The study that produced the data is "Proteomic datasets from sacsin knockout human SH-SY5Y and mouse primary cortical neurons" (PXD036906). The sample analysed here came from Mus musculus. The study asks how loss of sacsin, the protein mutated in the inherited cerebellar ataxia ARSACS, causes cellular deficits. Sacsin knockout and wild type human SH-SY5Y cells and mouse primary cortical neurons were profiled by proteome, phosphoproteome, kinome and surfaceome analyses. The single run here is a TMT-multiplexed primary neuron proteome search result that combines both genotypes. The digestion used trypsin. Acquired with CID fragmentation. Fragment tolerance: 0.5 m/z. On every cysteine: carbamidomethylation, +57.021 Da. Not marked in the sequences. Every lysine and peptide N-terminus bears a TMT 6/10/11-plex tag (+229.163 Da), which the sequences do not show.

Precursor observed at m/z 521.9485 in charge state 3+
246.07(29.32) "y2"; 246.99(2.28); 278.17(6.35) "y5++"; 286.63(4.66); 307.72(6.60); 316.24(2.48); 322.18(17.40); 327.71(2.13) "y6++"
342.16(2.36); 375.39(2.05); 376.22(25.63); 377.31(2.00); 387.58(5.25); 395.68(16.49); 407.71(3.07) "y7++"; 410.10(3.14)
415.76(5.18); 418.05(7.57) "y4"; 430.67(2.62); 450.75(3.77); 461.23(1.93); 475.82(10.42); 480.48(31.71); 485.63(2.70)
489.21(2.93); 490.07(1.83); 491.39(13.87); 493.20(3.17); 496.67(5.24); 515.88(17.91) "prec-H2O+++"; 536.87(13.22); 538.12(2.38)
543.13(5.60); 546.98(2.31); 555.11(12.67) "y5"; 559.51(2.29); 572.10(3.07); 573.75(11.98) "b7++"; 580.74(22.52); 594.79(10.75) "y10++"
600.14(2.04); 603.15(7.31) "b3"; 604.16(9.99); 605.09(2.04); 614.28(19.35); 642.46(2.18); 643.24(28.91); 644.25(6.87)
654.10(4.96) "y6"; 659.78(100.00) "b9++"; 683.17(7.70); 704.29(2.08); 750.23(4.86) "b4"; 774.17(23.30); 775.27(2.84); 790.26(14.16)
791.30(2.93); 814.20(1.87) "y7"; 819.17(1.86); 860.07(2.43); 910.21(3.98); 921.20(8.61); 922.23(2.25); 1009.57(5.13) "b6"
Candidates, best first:
1) FLLFCVHGDAR (prob. 99%)
Chemical formula: C69[13C]4H111N18[15N]O17S; Monoisotopic mass: 1562.8231 Da; Mass error: +0.4 ppm; Explained intensity: 38%; Cleavages seen: 7 of 10; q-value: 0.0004; Protein: Serine/threonine-protein kinase MARK1 (Mark1, Q8VHJ5); Location: 738-748; Protein's organism: Mus musculus; Residues whose order the peaks leave open: G8-D9, A10-R11